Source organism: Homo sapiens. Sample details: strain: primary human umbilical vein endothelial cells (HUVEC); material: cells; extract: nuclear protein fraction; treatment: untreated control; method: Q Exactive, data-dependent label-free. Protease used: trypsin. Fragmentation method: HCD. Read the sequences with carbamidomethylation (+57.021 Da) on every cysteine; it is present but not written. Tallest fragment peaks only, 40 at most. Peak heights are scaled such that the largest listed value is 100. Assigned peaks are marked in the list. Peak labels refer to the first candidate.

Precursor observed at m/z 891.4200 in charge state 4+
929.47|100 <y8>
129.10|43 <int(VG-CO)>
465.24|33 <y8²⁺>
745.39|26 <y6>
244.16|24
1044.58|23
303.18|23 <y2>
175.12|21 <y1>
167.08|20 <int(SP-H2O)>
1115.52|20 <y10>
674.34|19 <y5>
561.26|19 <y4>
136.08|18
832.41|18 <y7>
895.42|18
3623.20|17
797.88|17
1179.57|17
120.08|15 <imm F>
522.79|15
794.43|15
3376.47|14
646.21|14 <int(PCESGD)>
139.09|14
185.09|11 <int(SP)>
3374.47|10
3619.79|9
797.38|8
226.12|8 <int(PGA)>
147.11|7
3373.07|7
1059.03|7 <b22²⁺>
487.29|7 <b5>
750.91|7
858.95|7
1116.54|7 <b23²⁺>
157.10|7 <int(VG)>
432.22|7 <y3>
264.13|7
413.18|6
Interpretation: KSATVKPGAVGAGEFVSPCESGDN[Deamidated]TGEPSALEEQR, 80%; alternatively KSATVKPGAVGAGEFVSPCESGDNTGEPSALEEQR selected as M+1, 5%
Protein: TP53-binding protein 1 (TP53BP1, Q12888) | Position in protein: 1685-1719 | Protein's organism: Homo sapiens | Precursor neutral mass: 3561.651 Da